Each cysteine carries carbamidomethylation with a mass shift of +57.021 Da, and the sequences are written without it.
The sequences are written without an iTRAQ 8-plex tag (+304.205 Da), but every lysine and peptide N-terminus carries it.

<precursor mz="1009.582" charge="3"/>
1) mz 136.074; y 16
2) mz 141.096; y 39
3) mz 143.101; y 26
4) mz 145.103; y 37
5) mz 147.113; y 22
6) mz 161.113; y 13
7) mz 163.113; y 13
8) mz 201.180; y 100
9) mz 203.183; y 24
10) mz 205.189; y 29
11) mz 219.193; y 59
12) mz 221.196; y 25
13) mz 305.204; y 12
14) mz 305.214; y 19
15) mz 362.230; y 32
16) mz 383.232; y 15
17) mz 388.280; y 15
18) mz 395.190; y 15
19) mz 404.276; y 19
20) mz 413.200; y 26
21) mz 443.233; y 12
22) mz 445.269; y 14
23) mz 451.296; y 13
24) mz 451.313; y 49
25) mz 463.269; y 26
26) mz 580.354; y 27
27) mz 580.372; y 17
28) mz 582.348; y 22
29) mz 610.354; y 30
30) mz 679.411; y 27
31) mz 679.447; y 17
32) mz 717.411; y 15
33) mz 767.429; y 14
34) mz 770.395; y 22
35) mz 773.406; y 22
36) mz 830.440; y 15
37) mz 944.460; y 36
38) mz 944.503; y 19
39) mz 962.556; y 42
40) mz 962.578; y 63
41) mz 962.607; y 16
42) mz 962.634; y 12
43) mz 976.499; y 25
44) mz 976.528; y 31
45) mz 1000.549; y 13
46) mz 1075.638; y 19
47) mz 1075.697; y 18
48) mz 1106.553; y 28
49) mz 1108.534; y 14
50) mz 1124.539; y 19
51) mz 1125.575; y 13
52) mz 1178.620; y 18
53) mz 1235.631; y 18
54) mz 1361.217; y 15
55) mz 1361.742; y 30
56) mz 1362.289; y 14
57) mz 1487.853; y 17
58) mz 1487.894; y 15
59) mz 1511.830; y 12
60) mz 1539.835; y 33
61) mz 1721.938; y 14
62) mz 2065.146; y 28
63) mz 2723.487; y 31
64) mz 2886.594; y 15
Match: GTFYGNYKPLSDIPSVVEK [99%]
Mods: only the fixed ones
Elemental formula: C119[13C]21H220N31[15N]3O39
Calculated mass: 3025.6893 Da
Matched intensity: 32%
Bonds covered: 10 of 18
Source protein: Alcohol dehydrogenase 1 (Ahy_B08g094338, A0A444Y8L6)
Protein positions: 322-340
Organism: Arachis hypogaea
Neutral mass: 3025.724 Da
Ions assigned:
1) mz 136.074; y 16; annotation imm Y
2) mz 141.096; y 39; annotation unassigned
3) mz 143.101; y 26; annotation unassigned
4) mz 145.103; y 37; annotation unassigned
5) mz 147.113; y 22; annotation unassigned
6) mz 161.113; y 13; annotation unassigned
7) mz 163.113; y 13; annotation unassigned
8) mz 201.180; y 100; annotation unassigned
9) mz 203.183; y 24; annotation unassigned
10) mz 205.189; y 29; annotation unassigned
11) mz 219.193; y 59; annotation unassigned
12) mz 221.196; y 25; annotation unassigned
13) mz 305.204; y 12; annotation unassigned
14) mz 305.214; y 19; annotation unassigned
15) mz 362.230; y 32; annotation b1
16) mz 383.232; y 15; annotation unassigned
17) mz 388.280; y 15; annotation unassigned
18) mz 395.190; y 15; annotation unassigned
19) mz 404.276; y 19; annotation unassigned
20) mz 413.200; y 26; annotation PLSD internal
21) mz 443.233; y 12; annotation unassigned
22) mz 445.269; y 14; annotation b2-H2O
23) mz 451.296; y 13; annotation unassigned
24) mz 451.313; y 49; annotation y1
25) mz 463.269; y 26; annotation unassigned
26) mz 580.354; y 27; annotation y2
27) mz 580.372; y 17; annotation unassigned
28) mz 582.348; y 22; annotation a3
29) mz 610.354; y 30; annotation b3
30) mz 679.411; y 27; annotation unassigned
31) mz 679.447; y 17; annotation unassigned
32) mz 717.411; y 15; annotation unassigned
33) mz 767.429; y 14; annotation GNYK internal
34) mz 770.395; y 22; annotation unassigned
35) mz 773.406; y 22; annotation b4
36) mz 830.440; y 15; annotation b5
37) mz 944.460; y 36; annotation b6
38) mz 944.503; y 19; annotation unassigned
39) mz 962.556; y 42; annotation unassigned
40) mz 962.578; y 63; annotation y6
41) mz 962.607; y 16; annotation unassigned
42) mz 962.634; y 12; annotation unassigned
43) mz 976.499; y 25; annotation unassigned
44) mz 976.528; y 31; annotation b12 2+
45) mz 1000.549; y 13; annotation unassigned
46) mz 1075.638; y 19; annotation unassigned
47) mz 1075.697; y 18; annotation unassigned
48) mz 1106.553; y 28; annotation unassigned
49) mz 1108.534; y 14; annotation unassigned
50) mz 1124.539; y 19; annotation unassigned
51) mz 1125.575; y 13; annotation unassigned
52) mz 1178.620; y 18; annotation unassigned
53) mz 1235.631; y 18; annotation unassigned
54) mz 1361.217; y 15; annotation unassigned
55) mz 1361.742; y 30; annotation unassigned
56) mz 1362.289; y 14; annotation unassigned
57) mz 1487.853; y 17; annotation y11
58) mz 1487.894; y 15; annotation unassigned
59) mz 1511.830; y 12; annotation a8
60) mz 1539.835; y 33; annotation b8
61) mz 1721.938; y 14; annotation unassigned
62) mz 2065.146; y 28; annotation b13
63) mz 2723.487; y 31; annotation unassigned
64) mz 2886.594; y 15; annotation unassigned

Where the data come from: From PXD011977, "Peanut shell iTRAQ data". Sample from Arachis hypogaea. Recorded for this sample: run type: fraction series; material: shell; extract: high-pH reversed-phase peptide fraction; itraq channels: mixed treatment conditions. Enzyme used for proteolysis: trypsin. These spectra were measured on TripleTOF 5600.